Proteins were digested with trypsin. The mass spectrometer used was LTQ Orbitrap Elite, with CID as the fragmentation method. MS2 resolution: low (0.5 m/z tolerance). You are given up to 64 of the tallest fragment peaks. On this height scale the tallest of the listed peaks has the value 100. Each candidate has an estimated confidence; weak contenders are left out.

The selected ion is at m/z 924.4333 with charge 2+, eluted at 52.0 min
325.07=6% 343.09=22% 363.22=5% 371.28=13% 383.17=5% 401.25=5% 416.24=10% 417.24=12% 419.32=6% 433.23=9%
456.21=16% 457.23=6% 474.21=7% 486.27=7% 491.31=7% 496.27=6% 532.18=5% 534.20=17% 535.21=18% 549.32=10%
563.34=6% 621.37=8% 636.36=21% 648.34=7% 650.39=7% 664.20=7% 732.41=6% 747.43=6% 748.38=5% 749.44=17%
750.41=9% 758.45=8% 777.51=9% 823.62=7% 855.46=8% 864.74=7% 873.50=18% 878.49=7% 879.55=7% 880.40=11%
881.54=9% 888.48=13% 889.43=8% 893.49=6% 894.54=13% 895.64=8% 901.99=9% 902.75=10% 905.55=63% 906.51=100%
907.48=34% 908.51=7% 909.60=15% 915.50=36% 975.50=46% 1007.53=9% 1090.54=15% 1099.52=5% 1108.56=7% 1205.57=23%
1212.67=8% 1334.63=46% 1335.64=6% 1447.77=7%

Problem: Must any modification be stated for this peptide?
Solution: None to report.

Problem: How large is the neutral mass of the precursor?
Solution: 1846.852 Da = 2 × (m/z − 1.00728).

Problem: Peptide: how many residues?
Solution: 16 residues in total.

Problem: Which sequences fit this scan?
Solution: IADTIEDDPELSWSEK 99%

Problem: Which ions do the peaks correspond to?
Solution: 363.22 (y3), 383.17 (b4-H2O), 401.25 (b4), 486.27 (a5), 496.27 (b5-H2O), 549.32 (y4), 636.36 (y5), 732.41 (y6-NH3), 749.44 (y6), 750.41 (y6 M+1), 758.45 (b7), 855.46 (b8-H2O), 873.50 (b8), 878.49 (y7), 915.50 (p-H2O 2+), 975.50 (y8), 1090.54 (y9), 1099.52 (b10), 1205.57 (y10), 1212.67 (b11), 1334.63 (y11), 1335.64 (y11 M+1), 1447.77 (y12)

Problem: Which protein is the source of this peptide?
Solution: Phytoene synthase (BAE27_12970, A0A1E7YJW7), residues 48 to 63; number of other genes with the same peptide: 1.

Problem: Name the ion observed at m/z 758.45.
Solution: Peak at m/z 758.45, assigned b7: the first 7 residues (IADTIED), charge 1+.